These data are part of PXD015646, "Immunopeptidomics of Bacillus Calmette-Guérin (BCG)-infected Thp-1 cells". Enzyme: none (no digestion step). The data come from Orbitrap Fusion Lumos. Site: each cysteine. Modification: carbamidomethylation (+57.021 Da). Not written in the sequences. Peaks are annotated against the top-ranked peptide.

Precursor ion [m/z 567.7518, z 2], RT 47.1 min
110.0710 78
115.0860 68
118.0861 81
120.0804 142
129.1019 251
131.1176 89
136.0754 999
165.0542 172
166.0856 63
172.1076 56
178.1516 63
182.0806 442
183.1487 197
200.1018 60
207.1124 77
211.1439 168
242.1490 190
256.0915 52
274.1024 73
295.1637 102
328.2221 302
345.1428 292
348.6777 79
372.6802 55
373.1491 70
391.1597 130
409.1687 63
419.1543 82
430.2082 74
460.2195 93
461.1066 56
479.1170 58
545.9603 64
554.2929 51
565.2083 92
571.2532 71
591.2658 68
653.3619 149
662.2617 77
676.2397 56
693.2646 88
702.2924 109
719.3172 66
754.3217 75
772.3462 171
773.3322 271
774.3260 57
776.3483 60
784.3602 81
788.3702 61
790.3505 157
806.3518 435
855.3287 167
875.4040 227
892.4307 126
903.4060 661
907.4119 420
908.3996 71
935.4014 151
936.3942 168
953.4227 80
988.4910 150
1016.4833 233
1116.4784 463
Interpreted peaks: 182.08 (y1) | 345.14 (y2) | 935.40 (y7) | 200.10 (b2) | 719.32 (b6) | 790.35 (b7) | 953.42 (b8) | 571.25 (b5-17) | 702.29 (b6-17) | 772.35 (b7-18) | 773.33 (b7-17) | 936.39 (b8-17) | 172.11 (a2) | 460.22 (internal AMKE) | 136.08 (imm(Y))
Best hit: QAMKEMAYY
Posterior probability: 0.98
PTMs: none; Backbone bonds with an ion: 4 of 8; From protein: Zinc finger protein 710 (ZNF710, Q8N1W2); Position in protein: 653-661; Precursor neutral mass: 1133.489 Da; Order taken from the database: Q1-A2, M3-M6